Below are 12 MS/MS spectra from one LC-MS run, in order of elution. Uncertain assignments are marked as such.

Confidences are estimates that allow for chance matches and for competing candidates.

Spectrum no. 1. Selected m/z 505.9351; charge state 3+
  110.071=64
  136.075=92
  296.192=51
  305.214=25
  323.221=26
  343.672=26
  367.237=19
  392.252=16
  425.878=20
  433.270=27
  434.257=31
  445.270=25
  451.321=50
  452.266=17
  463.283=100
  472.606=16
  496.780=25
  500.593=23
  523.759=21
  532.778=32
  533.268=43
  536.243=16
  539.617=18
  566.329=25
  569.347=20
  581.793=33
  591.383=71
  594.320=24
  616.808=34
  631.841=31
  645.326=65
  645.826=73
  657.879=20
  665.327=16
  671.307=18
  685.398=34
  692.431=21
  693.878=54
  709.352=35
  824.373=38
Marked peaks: 451.321 [y1], 591.383 [y3], 296.192 [y3++], 692.431 [y4], 392.252 [b1], 463.283 [b2], 594.320 [b3], 709.352 [b4], 824.373 [b5], 445.270 [b2-H2O], 566.329 [a3], 305.214 [cleaved tag]
Sequences that fit:
* (+304.21)-SAMDDTGT(-18.01)K(+304.21)	probable
Calculated mass: 1514.7896 Da | Bond coverage: 7 of 8

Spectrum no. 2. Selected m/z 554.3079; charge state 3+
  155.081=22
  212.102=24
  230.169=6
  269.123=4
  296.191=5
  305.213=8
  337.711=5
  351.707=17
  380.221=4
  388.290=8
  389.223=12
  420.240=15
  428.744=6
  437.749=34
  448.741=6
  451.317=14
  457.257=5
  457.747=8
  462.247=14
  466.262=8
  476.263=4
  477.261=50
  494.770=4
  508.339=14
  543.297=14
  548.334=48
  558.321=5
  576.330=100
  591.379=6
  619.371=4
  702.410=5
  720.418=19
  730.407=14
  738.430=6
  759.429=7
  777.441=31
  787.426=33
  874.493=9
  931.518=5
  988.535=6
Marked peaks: 451.317 [y1], 508.339 [y2], 591.379 [y3], 296.191 [y3++], 720.418 [y4], 777.441 [y5], 389.223 [y5++], 874.493 [y6], 437.749 [y6++], 931.518 [y7], 466.262 [y7++], 988.535 [y8], 494.770 [y8++], 543.297 [y9++], 420.240 [b1], 477.261 [b2], 576.330 [b3], 730.407 [b5], 787.426 [b6], 702.410 [y4-H2O], 351.707 [y4-H2O++], 759.429 [y5-H2O], 380.221 [y5-H2O++], 428.744 [y6-H2O++], 457.257 [y7-H2O++], 457.747 [y7-NH3++], 558.321 [b3-H2O], 548.334 [a3], 155.081 [int(PG)], 212.102 [int(PGG)], 269.123 [int(GGPG)], 305.213 [cleaved tag]
Sequences that fit:
* (+304.21)-DGVPGGPGET(-18.01)GK(+304.21)	probable
Calculated mass: 1659.9077 Da | Bond coverage: 11 of 11

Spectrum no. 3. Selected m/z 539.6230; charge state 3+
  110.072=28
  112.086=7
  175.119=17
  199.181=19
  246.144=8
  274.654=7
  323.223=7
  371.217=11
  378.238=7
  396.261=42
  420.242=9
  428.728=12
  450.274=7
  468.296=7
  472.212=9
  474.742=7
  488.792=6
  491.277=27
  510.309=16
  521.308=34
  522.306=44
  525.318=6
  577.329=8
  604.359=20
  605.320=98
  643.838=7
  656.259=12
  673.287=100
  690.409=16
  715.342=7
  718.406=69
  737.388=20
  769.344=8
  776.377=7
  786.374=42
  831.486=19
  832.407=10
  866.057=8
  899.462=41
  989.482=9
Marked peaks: 175.119 [y1], 673.287 [y6], 786.374 [y7], 899.462 [y8], 491.277 [b2], 605.320 [b4], 718.406 [b5], 831.486 [b6], 472.212 [y4-NH3], 656.259 [y6-NH3], 769.344 [y7-NH3], 577.329 [a4], 690.409 [a5], 112.086 [imm. R-NH3]
Sequences that fit:
* (+304.21)-GEGGILIN(-17.03)SQGER	uncertain
* (+304.21)-GEGGILINSQ(-17.03)GER	outside chance

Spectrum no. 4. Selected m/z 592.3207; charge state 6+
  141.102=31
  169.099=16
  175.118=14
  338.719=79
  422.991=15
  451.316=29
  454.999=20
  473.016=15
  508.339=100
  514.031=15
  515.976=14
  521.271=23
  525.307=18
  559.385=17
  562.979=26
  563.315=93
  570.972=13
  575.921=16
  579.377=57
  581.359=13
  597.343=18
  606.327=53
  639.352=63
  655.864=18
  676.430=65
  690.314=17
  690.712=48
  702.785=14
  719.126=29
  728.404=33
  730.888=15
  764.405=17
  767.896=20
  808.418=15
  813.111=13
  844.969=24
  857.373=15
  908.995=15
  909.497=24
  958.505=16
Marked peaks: 451.316 [y1], 508.339 [y2], 579.377 [y3], 676.430 [y4], 338.719 [y4++], 767.896 [y13++], 521.271 [b6++], 563.315 [b9+++], 908.995 [b10++], 606.327 [b10+++], 639.352 [b11+++], 690.712 [b13+++], 728.404 [b14+++], 909.497 [b10++ isotope]
Sequences that fit:
* (+304.21)-RAEHQDK(+304.21)VDEVPGLSGQSDDVPAGK(+304.21) selected as M+2	probable
Calculated mass: 3545.8896 Da | Bond coverage: 11 of 24

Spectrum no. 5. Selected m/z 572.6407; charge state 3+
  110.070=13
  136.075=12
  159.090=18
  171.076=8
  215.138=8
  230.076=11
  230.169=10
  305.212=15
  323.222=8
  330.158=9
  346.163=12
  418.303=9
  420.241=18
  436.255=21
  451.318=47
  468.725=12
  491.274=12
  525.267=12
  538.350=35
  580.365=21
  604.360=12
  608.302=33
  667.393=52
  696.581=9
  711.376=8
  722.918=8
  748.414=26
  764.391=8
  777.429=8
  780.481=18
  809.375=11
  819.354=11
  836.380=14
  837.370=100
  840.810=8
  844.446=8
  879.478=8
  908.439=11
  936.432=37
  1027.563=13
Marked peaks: 451.318 [y1], 538.350 [y2], 667.393 [y3], 780.481 [y4], 436.255 [b1], 608.302 [b3], 837.370 [b5], 936.432 [b6], 819.354 [b5-H2O], 809.375 [a5], 908.439 [a6], 230.076 [int(DN)], 305.212 [cleaved tag]
Sequences that fit:
* (+304.21)-MGDNN(+0.98)VIESK(+304.21)	uncertain
* (+304.21)-MGDN(+0.98)NVIESK(+304.21)	uncertain

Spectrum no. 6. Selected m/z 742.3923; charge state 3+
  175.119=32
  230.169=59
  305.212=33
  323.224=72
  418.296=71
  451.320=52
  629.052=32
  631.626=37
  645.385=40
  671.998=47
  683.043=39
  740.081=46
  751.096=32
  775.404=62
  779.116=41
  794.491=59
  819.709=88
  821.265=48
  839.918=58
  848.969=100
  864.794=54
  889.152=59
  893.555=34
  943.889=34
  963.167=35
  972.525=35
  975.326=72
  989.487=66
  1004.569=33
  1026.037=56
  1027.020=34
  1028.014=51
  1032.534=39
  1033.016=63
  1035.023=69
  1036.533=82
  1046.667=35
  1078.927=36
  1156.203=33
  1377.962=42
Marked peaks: no ion series assigned
Sequences that fit: no peptide assigned

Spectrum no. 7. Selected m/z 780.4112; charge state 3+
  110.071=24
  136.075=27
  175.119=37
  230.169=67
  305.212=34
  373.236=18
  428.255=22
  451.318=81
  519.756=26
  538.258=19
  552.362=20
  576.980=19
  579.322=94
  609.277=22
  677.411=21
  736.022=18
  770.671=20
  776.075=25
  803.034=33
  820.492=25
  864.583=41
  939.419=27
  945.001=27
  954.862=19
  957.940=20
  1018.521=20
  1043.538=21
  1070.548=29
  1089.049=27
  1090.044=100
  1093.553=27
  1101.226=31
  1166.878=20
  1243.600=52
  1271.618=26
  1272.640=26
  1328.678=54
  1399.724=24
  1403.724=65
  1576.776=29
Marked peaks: 451.318 [y1], 552.362 [y2], 820.492 [y5], 1243.600 [b11], 1576.776 [b14], 373.236 [y4-H2O++], 136.075 [imm. Y]
Sequences that fit:
* TFLRPSPEDEAIYGPNTK(+304.21)	favoured

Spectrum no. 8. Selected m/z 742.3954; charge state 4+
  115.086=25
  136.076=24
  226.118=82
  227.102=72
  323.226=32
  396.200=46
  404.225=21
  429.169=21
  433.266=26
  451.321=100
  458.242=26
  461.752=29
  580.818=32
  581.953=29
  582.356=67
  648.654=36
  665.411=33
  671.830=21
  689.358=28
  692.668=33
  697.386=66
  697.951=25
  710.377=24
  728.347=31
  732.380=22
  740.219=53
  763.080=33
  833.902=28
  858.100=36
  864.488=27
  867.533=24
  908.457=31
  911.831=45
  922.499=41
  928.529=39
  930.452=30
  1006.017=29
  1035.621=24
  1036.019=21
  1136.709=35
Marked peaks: 451.321 [y1], 582.356 [y2], 697.386 [y3], 922.499 [y5], 461.752 [y5++], 689.358 [y22++++], 433.266 [b8++], 1035.621 [b10], 404.225 [y4-H2O++], 429.169 [int(NQGE)]
Sequences that fit:
* VLRPQVTAVAQQNQGEVPEPQDMK(+304.21)	probable
Calculated mass: 2965.5616 Da | Bond coverage: 7 of 23

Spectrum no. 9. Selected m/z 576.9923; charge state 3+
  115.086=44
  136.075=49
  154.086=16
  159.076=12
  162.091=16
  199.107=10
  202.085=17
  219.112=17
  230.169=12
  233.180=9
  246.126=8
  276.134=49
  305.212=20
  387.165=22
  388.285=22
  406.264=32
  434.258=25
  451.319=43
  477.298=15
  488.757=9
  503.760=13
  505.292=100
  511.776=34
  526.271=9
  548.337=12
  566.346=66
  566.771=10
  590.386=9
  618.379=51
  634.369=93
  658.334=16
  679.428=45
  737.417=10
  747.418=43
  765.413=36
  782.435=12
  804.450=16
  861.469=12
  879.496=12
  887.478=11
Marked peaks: no ion series assigned
Sequences that fit: no peptide assigned

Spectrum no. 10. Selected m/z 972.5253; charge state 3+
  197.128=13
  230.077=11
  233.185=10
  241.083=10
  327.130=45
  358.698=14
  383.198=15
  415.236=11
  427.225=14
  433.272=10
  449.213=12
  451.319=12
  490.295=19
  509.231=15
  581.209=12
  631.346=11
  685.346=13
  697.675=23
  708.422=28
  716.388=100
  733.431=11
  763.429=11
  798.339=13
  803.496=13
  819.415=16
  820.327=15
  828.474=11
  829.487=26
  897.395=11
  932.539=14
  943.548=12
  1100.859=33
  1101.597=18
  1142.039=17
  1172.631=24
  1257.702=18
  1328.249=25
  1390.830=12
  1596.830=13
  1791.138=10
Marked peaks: 451.319 [y1], 708.422 [y3], 433.272 [b2], 490.295 [b3], 716.388 [b5], 803.496 [y4-H2O], 932.539 [y5-NH3], 327.130 [int(NPN(+0.98))]
Sequences that fit:
* (+304.21)-GAGPEIRDAIQNPN(+0.98)DIQLQEK(+304.21)	outside chance
* (+304.21)-GAGPEIRDAIQN(+0.98)PNDIQLQEK(+304.21)	outside chance
* (+304.21)-GAGPEIRDAIQ(+0.98)NPNDIQLQEK(+304.21)	outside chance

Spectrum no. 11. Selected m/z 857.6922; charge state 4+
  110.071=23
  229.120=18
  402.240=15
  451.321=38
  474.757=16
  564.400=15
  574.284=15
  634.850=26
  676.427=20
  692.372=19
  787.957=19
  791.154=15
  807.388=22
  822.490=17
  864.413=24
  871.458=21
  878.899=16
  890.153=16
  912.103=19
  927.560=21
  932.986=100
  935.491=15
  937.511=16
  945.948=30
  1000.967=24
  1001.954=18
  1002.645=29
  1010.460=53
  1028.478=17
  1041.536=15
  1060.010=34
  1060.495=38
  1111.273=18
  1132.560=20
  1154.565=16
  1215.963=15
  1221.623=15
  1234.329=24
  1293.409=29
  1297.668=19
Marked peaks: 451.321 [y1], 564.400 [y2], 822.490 [y4], 634.850 [b6++], 692.372 [b7++], 807.388 [b9++], 864.413 [b10++], 945.948 [b11++], 1010.460 [b12++], 1060.010 [b13++], 676.427 [y3-NH3], 1001.954 [b12-NH3++]
Sequences that fit:
* (+304.21)-SK(+304.21)DEEADN(+0.98)DNYEVLFNLEELK(+304.21)	favoured
* (+304.21)-SK(+304.21)DEEADNDN(+0.98)YEVLFNLEELK(+304.21)	outside chance

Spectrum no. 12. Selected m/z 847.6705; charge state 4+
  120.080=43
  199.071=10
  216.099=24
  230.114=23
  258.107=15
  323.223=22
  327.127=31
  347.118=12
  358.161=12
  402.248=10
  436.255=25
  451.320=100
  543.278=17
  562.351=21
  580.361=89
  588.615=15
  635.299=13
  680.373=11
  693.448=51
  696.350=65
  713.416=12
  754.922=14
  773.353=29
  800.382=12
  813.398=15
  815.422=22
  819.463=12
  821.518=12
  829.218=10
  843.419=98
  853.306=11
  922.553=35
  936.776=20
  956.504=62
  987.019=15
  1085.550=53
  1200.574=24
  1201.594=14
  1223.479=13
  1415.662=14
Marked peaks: 451.320 [y1], 580.361 [y2], 693.448 [y3], 922.553 [y5], 696.350 [b3], 843.419 [b4], 956.504 [b5], 1085.550 [b6], 1200.574 [b7], 1415.662 [b9], 562.351 [y2-H2O], 402.248 [y4-H2O++], 815.422 [a4], 216.099 [int(SQ)], 230.114 [int(TQ)], 258.107 [int(QE)], 347.118 [int(SGSD)], 358.161 [int(LED)], 120.080 [imm. F]
Sequences that fit:
* (+304.21)-FEDFLEDSQESQVFSGSDITQLEK(+304.21) selected as M+1	favoured
* (+304.21)-FEDFLEDSQESQ(+0.98)VFSGSDITQLEK(+304.21)	outside chance
* (+304.21)-FEDFLEDSQ(+0.98)ESQVFSGSDITQLEK(+304.21)	outside chance

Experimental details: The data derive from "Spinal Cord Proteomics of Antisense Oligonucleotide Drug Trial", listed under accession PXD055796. Source species: Homo sapiens. Recorded for this sample: run type: fraction series; material: spinal cord tissue; extract: high-pH reversed-phase peptide fraction; fraction: 60. Digested with trypsin. Instrument: Orbitrap Astral; fragmentation: HCD.